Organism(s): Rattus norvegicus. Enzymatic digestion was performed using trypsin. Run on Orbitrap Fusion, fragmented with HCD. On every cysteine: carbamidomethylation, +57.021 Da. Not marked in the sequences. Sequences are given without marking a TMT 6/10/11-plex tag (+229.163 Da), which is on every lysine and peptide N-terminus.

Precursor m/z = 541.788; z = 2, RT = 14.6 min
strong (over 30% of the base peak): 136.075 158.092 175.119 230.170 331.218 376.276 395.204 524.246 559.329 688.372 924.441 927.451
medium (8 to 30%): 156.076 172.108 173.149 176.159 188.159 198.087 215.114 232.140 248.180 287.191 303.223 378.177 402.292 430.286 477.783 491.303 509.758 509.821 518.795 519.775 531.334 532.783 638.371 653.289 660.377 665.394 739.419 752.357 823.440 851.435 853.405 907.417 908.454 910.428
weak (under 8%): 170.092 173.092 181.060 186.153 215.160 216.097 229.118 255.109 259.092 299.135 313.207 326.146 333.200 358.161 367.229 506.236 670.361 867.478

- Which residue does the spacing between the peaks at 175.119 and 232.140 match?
  The interval measures 57.021 and matches glycine (G), residue mass 57.021.

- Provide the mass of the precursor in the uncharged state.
  That works out to 1081.561 Da: (m/z − 1.00728) × 2.

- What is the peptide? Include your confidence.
  TVEEYGR
Match probability: 99%

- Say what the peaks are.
  136.075 is immonium Y; 158.092 is y1-NH3; 175.119 is y1; 215.114 is y2-NH3; 229.118 is internal-VE; 230.170 is whole tag; 232.140 is y2; 259.092 is internal-EE; 303.223 is a1; 331.218 is b1; 358.161 is internal-VEE; 378.177 is y3-NH3; 395.204 is y3; 402.292 is a2; 430.286 is b2; 506.236 is y4-H2O; 524.246 is y4; 531.334 is a3; 532.783 is parent-H2O++; 559.329 is b3; 653.289 is y5; 660.377 is a4; 670.361 is b4-H2O; 688.372 is b4; 752.357 is y6; 823.440 is a5; 851.435 is b5; 908.454 is b6

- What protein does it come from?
  Spectrin beta chain (LOC314251, A6HCB4), residues 1642 to 1648; the same sequence is also encoded elsewhere (other genes: 1).

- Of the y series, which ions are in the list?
  y1, y2, y3, y4, y5 and y6.

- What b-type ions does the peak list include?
  b1, b2, b3, b4, b5 and b6.

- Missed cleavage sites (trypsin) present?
  No missed sites.